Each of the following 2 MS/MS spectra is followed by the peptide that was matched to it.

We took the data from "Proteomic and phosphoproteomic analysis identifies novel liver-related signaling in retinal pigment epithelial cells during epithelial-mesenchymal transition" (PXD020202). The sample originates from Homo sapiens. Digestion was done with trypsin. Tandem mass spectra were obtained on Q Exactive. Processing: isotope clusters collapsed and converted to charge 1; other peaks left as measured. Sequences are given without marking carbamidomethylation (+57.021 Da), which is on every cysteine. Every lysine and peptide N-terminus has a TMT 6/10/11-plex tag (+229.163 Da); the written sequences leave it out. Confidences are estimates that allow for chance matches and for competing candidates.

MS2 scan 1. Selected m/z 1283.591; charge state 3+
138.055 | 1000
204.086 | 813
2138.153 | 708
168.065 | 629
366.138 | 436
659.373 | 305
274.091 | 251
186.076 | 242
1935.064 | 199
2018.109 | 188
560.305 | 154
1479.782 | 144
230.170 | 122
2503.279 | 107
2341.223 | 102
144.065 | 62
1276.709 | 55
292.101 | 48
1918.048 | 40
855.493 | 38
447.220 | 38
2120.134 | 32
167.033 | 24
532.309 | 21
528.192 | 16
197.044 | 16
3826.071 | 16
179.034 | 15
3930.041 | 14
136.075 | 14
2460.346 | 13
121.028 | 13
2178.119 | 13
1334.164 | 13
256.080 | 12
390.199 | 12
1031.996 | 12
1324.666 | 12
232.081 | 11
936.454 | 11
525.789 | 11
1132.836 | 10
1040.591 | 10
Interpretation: CGLVPVLAENYN(HexNAc4Hex5NeuAc1)K
Estimated confidence: probable, 90%
Theoretical neutral mass: 3847.7471 Da; Cleavages seen: 5 of 12; Protein: Serotransferrin (TF, P02787); Taxon: Homo sapiens; Residues the ladder does not order: P5-V6, L7-K13
Identified fragments: y9 = 1276.709, b1 = 390.199, b2 = 447.220, b3 = 560.305, b4 = 659.373, b6 = 855.493, a3 = 532.309, ox HexNAc fragment = 138.055, ox HexNAc fragment = 144.065, ox HexNAc-2H2O = 168.065, ox HexNAc-H2O = 186.076, ox HexNAc = 204.086, ox NeuAc-H2O = 274.091, ox NeuAc = 292.101, ox HexHexNAc = 366.138, ox Hex2HexNAc = 528.192, Y0 = 1935.064, Y1 = 2138.153, Y2 = 2341.223, Y3 = 2503.279, immonium Y = 136.075, whole tag = 230.170

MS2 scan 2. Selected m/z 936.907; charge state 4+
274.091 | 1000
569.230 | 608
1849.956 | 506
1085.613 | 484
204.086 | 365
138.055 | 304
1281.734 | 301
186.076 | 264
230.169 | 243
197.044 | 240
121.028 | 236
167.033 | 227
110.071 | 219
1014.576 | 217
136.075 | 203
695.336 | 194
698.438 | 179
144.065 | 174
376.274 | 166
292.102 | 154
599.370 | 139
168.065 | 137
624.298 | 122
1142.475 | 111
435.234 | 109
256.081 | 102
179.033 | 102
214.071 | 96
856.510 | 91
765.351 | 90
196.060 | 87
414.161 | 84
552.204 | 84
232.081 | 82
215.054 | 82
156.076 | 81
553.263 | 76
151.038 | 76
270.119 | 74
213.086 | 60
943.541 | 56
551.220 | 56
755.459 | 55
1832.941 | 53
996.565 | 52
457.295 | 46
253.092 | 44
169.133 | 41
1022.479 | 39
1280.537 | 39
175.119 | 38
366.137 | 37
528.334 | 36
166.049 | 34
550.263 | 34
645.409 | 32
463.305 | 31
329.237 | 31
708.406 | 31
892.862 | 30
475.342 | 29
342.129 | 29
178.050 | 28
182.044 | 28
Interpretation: VQAAVGTSAAPVPSDNH with O-linked sugar of composition HexNAc2Hex2NeuAc4 (+1894.646 Da); the site is not settled
Estimated confidence: probable, 90%
Identified fragments: y1 = 156.076, y2 = 270.119, y5 = 569.230, y7 = 765.351, b1 = 329.237, b2 = 457.295, b3 = 528.334, b4 = 599.370, b5 = 698.438, b6 = 755.459, b7 = 856.510, b8 = 943.541, b9 = 1014.576, b10 = 1085.613, b12 = 1281.734, y2-NH3 = 253.092, y5-H2O = 551.220, y5-NH3 = 552.204, b9-H2O = 996.565, ox HexNAc fragment = 138.055, ox HexNAc fragment = 144.065, ox HexNAc-2H2O = 168.065, ox HexNAc-H2O = 186.076, ox HexNAc = 204.086, ox NeuAc-H2O = 274.091, ox NeuAc = 292.102, ox HexHexNAc = 366.137, Y0 = 1849.956, internal-PSDN = 414.161, immonium H = 110.071, whole tag = 230.169